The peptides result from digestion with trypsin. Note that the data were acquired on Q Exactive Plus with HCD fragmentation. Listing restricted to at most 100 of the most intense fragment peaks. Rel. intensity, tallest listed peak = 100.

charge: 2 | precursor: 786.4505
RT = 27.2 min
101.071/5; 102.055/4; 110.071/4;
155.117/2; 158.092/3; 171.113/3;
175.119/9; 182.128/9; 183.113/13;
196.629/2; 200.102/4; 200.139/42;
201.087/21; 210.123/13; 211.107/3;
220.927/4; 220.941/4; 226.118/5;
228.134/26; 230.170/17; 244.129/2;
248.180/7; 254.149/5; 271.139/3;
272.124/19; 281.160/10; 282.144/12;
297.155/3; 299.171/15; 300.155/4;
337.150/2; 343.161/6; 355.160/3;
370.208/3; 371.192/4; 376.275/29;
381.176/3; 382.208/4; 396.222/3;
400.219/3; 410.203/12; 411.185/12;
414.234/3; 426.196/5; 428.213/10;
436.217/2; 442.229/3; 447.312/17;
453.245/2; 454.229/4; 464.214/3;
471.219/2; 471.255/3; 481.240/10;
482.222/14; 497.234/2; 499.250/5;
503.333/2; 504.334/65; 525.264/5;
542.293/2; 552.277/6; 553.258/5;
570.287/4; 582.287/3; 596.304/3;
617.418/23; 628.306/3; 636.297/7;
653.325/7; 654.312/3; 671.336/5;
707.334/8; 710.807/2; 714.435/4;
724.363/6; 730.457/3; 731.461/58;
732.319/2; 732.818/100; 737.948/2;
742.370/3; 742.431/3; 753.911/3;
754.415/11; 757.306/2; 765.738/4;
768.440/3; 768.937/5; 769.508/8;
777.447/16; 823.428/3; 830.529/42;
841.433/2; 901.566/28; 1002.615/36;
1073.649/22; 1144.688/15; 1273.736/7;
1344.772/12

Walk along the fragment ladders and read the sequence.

In neutral form, the 2+ precursor at m/z 786.4505 has a mass of 1570.886 Da.

Stepping through the y ions from the C-terminus, beginning from water plus a proton (19.018):
y1 376.275: +357.257 = K(+229.16)
y2 447.312: +71.037 = A
y3 504.334: +57.022 = G
y4 617.418: +113.084 = L/I
y5 731.461: +114.043 = N
y6 830.529: +99.068 = V
y7 901.566: +71.037 = A
y8 1002.615: +101.049 = T
y9 1073.649: +71.034 = A
y10 1144.688: +71.039 = A
y11 1273.736: +129.048 = E
y12 1344.772: +71.036 = A
Last y ion to MH+: 227.12 = possibly A + R, or L/I + N, or Q + V

b ladder from the N-terminus, baseline proton = 1.007:
b2 228.134: +227.127 = possibly A + R, or L/I + N, or Q + V
b3 299.171: +71.037 = A
b4 428.213: +129.042 = E
b5 499.250: +71.037 = A
b6 570.287: +71.037 = A
b7 671.336: +101.049 = T
b8 742.370: +71.034 = A
b9 841.433: +99.063 = V

That gives [227.127]AEAATAVNLGAK(+229.16); these steps do not settle the rest. L stands for leucine or isoleucine, which have the same mass.

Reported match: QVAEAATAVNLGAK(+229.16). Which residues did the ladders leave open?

Gap 227.127 -> QV (227.127)
Peptide mass: 1570.888 Da (calculated).

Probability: 0.99
Labelled peaks: 101.071 -> a1, 102.055 -> imm(E), 171.113 -> internal VA, 200.139 -> a2, 201.087 -> internal AE, 210.123 -> b2-H2O, 211.107 -> b2-NH3, 226.118 -> internal AAT-H2O, 228.134 -> b2, 230.170 -> whole tag, 244.129 -> internal AAT, 272.124 -> internal AEA, 281.160 -> b3-H2O, 282.144 -> b3-NH3, 299.171 -> b3, 300.155 -> internal VAE, 343.161 -> internal AEAA, 371.192 -> internal VAEA, 376.275 -> y1, 400.219 -> a4, 410.203 -> b4-H2O, 411.185 -> b4-NH3, 428.213 -> b4, 447.312 -> y2, 471.255 -> a5, 481.240 -> b5-H2O, 482.222 -> b5-NH3, 499.250 -> b5, 504.334 -> y3, 542.293 -> a6, 552.277 -> b6-H2O, 553.258 -> b6-NH3, 570.287 -> b6, 617.418 -> y4, 653.325 -> b7-H2O, 654.312 -> b7-NH3, 671.336 -> b7, 714.435 -> y5-NH3, 724.363 -> b8-H2O, 731.461 -> y5, 742.370 -> b8, 777.447 -> precursor-H2O^2, 823.428 -> b9-H2O, 830.529 -> y6, 841.433 -> b9, 901.566 -> y7, 1002.615 -> y8, 1073.649 -> y9, 1144.688 -> y10, 1273.736 -> y11, 1344.772 -> y12